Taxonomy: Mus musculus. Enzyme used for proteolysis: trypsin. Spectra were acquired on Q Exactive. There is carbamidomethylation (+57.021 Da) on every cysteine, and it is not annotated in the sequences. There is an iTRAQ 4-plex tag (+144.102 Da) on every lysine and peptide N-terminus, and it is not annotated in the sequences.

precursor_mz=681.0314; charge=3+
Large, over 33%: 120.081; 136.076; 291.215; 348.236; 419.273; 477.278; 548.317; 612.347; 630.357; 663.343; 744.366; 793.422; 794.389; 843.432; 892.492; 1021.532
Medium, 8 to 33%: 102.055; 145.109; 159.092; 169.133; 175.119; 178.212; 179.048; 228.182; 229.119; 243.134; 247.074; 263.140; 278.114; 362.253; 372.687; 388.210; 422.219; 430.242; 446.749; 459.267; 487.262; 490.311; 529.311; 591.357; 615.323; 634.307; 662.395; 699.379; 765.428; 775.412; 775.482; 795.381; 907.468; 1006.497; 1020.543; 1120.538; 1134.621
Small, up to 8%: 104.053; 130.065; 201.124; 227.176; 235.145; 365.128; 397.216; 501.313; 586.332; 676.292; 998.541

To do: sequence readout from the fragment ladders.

Since the precursor at m/z 681.0314 has charge 3+, its neutral mass is 2040.072 Da.

Reading from the C-terminal end, the y series starts at water plus a proton (19.018):
y1 291.215: +272.197 = K(+144.10)
y2 348.236: +57.021 = G
y3 477.278: +129.042 = E
y4 548.317: +71.039 = A
y5 663.343: +115.026 = D
y6 794.389: +131.046 = M
y7 907.468: +113.079 = L/I
y8 1020.543: +113.075 = L/I
The whole peptide (MH+) lies 1020.54 above the last y ion, matching residues left unassigned

b ladder as read from the N-terminus, with a proton (1.007) as the base:
b ion 430.242: +429.235 = a gap consistent with E + R, or V + W, after taking off the terminal +144.10
b ion 529.311: +99.069 = V
b ion 630.357: +101.046 = T
b ion 793.422: +163.065 = Y
b ion 892.492: +99.070 = V
b ion 1021.532: +129.040 = E
b ion 1134.621: +113.089 = L/I

From these steps alone: (429.235 Da)VTYVELLMDAEGK. L is written for L/I.

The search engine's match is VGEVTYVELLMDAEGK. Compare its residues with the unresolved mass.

- (itraq4)-VGE: calculated 429.235, observed 429.235
Calculated mass 2040.069 Da; observed 2040.072 Da.

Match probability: 0.99
Ions assigned: 1021.532 [b8] | 348.236 [y2] | 793.422 [b6] | 136.076 [Imm-Y] | 291.215 [y1] | 548.317 [y4] | 663.343 [y5] | 612.347 [b5-H2O] | 794.389 [y6] | 630.357 [b5] | 892.492 [b7] | 477.278 [y3] | 529.311 [b4] | 775.412 [b6-H2O] | 430.242 [b3] | 907.468 [y7] | 1134.621 [b9] | 145.109 [cleaved tag] | 263.140 [internal YV] | 459.267 [y3-H2O] | 487.262 [internal ELLM] | 229.119 [internal EV] | 765.428 [a6] | 247.074 [internal MD] | 243.134 [internal EL] | 102.055 [Imm-E] | 1020.543 [y8] | 201.124 [internal VT] | 227.176 [internal LL] | 235.145 [internal YV-CO] | 104.053 [Imm-M] | 501.313 [a4]